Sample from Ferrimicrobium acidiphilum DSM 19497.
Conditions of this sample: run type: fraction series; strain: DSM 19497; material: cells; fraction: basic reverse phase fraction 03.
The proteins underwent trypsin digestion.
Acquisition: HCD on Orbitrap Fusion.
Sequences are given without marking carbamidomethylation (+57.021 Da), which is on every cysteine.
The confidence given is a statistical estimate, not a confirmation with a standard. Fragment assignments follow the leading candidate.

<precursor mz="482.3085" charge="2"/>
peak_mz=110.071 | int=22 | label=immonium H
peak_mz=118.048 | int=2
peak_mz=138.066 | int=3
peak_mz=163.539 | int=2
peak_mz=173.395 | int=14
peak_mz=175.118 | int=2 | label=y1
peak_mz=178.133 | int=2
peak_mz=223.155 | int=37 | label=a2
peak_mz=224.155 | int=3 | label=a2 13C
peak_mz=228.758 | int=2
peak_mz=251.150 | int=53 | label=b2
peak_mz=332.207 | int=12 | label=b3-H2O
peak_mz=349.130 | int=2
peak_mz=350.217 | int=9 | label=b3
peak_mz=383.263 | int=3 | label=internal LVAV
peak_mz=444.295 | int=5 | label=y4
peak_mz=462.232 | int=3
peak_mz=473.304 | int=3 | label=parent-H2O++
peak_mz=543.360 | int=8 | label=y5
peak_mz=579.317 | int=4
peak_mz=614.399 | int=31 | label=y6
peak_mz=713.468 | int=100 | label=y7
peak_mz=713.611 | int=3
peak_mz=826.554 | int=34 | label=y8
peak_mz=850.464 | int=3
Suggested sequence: HLVAVLVGR, 99%
Molecular formula: C44H78N14O10 | Error: -0.1 ppm | Intensity explained: 89% | Bonds covered: 6 of 8 | Organism: Ferrimicrobium acidiphilum | Measured neutral mass: 962.602 Da